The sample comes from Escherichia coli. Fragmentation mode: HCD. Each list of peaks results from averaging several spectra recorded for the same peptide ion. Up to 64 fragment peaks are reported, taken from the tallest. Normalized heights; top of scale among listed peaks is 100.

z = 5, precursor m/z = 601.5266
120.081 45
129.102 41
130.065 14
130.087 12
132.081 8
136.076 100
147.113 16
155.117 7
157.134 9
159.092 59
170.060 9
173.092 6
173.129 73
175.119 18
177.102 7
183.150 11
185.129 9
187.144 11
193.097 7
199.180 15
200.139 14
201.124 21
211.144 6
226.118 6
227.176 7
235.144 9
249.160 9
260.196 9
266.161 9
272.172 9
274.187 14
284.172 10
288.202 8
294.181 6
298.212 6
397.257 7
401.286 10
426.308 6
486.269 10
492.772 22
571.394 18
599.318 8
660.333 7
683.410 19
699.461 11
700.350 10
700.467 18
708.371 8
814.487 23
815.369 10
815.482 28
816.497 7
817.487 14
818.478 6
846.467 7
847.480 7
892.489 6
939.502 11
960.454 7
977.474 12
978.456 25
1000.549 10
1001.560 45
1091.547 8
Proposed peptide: KLLAEAGYTADKPLTINLLYN[Deamidated]TSDLHK
Match confidence: probable, 85%
Other contenders: KLLAEAGYTADKPLTIN[Deamidated]LLYNTSDLHK, unlikely, 5%
Calculated mass: 3002.5965 Da | From protein: Periplasmic oligopeptide-binding protein OppA (oppA, P23843) | Position in protein: 372-398 | Organism: Escherichia coli
Labelled peaks for the first candidate: 129.102 -> y1-H2O+; 130.087 -> y1-NH3+; 136.076 -> imm(Y); 147.113 -> y1+; 266.161 -> y2-H2O+; 284.172 -> y2+; 298.212 -> LLA internal; 397.257 -> y3+; 426.308 -> b4+; 599.318 -> y5+; 683.410 -> b7+; 818.478 -> a8+; 846.467 -> b8+; 847.480 -> b8+ isotope; 978.456 -> y8+; 1000.549 -> b10-H2O+; 1091.547 -> y9+